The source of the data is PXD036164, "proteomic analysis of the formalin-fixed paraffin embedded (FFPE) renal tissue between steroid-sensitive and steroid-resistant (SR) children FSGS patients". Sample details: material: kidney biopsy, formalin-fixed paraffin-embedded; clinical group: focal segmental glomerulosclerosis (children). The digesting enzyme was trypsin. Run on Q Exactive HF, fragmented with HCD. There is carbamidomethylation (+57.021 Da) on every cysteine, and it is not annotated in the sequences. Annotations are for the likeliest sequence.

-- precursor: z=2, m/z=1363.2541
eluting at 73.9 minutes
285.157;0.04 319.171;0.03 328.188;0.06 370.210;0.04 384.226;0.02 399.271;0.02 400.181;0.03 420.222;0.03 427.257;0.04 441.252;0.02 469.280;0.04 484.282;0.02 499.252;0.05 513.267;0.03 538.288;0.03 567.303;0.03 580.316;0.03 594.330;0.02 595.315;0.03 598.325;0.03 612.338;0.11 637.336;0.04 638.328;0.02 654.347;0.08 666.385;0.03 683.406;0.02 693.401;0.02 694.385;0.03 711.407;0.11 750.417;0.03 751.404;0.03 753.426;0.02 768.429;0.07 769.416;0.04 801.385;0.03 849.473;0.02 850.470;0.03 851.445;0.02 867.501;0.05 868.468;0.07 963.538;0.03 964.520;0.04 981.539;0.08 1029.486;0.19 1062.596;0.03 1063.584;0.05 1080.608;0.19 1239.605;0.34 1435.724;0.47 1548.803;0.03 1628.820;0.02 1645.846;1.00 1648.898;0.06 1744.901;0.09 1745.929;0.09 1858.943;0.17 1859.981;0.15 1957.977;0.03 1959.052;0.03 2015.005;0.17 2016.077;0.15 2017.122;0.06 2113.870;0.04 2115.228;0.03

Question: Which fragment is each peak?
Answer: 319.171 (y3 +GSR); 420.222 (y4 +T); 801.385 (y7 +FSF); 1029.486 (y9 +PM); 1239.605 (y11 +PL); 1435.724 (y13 +PV); 328.188 (b3 +LVD); 427.257 (b4 +V); 484.282 (b5 +G); 612.338 (b6 +Q); 711.407 (b7 +V); 768.429 (b8 +G); 867.501 (b9 +V); 981.539 (b10 +N); 1080.608 (b11 +V); 594.330 (b6-H2O); 595.315 (b6-NH3); 693.401 (b7-H2O); 694.385 (b7-NH3); 750.417 (b8-H2O); 751.404 (b8-NH3); 849.473 (b9-H2O); 850.470 (b9-NH3); 963.538 (b10-H2O); 964.520 (b10-NH3); 1062.596 (b11-H2O); 1063.584 (b11-NH3); 683.406 (a7); 285.157 (VGQ internal); 370.210 (VGVN internal); 384.226 (VGQV internal); 400.181 (DVGQ internal)

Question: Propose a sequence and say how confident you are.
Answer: LVDVGQVGVNVPIPVPLPMFSFTGSR - secure, 99%

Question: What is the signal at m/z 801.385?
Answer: m/z 801.385, ion y7, the last 7 residues (FSFTGSR), charge 1+.